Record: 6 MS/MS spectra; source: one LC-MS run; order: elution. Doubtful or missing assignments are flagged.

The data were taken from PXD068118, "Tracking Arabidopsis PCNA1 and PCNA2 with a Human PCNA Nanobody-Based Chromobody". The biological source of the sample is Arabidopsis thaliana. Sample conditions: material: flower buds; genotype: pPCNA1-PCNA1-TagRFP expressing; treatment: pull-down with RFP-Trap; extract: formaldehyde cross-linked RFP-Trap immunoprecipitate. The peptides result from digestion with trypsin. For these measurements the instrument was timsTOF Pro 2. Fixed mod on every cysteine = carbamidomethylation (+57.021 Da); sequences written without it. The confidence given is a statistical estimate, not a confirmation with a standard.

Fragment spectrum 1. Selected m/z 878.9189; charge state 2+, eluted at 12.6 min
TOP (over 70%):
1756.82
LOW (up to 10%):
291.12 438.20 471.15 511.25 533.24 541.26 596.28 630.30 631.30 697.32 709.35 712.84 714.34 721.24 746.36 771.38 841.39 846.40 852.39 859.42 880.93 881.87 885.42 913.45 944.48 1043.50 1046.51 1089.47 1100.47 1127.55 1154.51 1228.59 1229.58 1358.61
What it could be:
1. SQLAEGQAGERPPECK (0.90)
Precursor mass error: +1.3 ppm
Explained intensity: 13%
Neutral mass: 1755.823 Da
Annotated peaks:
511.25 b5-H2O
533.24 y4
630.30 y5
697.32 b7-NH3
714.34 b7
771.38 y14^2
1043.50 y9
1127.55 b11
1154.51 y10-NH3
1228.59 y11

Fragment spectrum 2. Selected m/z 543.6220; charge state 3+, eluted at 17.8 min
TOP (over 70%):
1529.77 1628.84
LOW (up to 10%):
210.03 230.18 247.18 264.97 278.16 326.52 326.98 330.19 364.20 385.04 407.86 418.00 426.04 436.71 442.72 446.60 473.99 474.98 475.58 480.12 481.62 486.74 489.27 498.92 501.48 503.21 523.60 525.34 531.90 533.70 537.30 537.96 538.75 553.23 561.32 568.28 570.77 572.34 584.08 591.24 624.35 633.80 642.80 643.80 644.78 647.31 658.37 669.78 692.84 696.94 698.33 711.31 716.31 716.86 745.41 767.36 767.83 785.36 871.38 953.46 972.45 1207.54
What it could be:
1. VPVKTEDDSPTVDVK (0.90)
Precursor mass error: +8.4 ppm
Explained intensity: 66%
Neutral mass: 1627.844 Da
Annotated peaks:
364.20 y7-H2O^2
442.72 b8^2
525.34 b5
561.32 y5
658.37 y6
716.86 y13^2
745.41 y7
953.46 b9-H2O
1529.77 y14
1628.84 parent

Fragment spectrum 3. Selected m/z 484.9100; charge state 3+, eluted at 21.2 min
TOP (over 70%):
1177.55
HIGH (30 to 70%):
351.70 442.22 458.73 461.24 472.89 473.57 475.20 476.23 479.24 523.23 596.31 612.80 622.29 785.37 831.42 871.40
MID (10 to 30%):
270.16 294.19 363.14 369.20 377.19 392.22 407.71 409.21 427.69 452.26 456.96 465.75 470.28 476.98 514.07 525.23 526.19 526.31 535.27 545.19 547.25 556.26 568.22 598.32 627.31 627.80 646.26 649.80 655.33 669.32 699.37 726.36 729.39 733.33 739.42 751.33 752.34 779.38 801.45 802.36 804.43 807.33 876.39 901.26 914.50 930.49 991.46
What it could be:
1. FKPLSEEVM[Oxidation]SNR (0.90)
Precursor mass error: +0.2 ppm
Explained intensity: 26%
Neutral mass: 1451.708 Da
Annotated peaks:
351.70 b6^2
465.75 b8^2
475.20 y8-H2O^2
479.24 parent-NH3^3
523.23 y4
622.29 y5
655.33 PLSEEV internal
733.33 y6-H2O
751.33 y6
831.42 b7
930.49 b8
1177.55 y10

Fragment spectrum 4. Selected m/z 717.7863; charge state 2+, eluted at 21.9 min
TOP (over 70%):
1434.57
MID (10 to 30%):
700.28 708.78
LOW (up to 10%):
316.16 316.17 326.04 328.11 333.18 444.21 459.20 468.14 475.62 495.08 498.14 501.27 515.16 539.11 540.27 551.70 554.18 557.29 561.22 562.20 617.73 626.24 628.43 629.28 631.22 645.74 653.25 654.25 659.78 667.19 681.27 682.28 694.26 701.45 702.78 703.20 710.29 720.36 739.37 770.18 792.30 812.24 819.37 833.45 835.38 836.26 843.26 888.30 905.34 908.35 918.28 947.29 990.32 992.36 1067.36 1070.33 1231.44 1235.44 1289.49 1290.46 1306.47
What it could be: unidentified
Neutral mass: 1433.558 Da

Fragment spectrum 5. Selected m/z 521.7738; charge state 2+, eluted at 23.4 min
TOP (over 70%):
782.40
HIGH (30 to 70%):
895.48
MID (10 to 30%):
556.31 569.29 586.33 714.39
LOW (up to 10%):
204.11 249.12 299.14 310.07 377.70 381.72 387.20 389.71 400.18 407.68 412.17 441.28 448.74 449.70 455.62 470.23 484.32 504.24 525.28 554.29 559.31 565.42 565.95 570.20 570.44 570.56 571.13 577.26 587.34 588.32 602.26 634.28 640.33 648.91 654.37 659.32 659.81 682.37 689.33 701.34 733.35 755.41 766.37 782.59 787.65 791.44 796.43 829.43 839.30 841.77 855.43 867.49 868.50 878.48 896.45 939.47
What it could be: unassigned
Neutral mass: 1041.533 Da

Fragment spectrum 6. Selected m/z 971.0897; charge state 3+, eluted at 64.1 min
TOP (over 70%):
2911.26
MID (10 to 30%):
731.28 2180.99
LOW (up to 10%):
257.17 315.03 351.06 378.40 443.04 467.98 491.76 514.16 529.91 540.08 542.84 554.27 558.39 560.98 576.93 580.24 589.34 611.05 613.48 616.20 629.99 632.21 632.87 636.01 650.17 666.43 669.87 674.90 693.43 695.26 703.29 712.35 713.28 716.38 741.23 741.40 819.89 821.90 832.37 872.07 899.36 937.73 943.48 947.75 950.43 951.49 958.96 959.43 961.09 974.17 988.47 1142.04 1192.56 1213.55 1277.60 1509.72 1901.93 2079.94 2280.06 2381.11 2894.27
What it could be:
1. ADDGGDTVTFM[Oxidation]FESPTQDKIADFEMK (0.90)
Precursor mass error: -3.5 ppm
Explained intensity: 60%
Neutral mass: 2910.247 Da
Annotated peaks:
554.27 y4
632.21 b7
703.29 a8
713.28 b8-H2O
731.28 b8
819.89 y14^2
1509.72 y13
2079.94 y17
2180.99 y18
2280.06 y19
2381.11 y20
2911.26 parent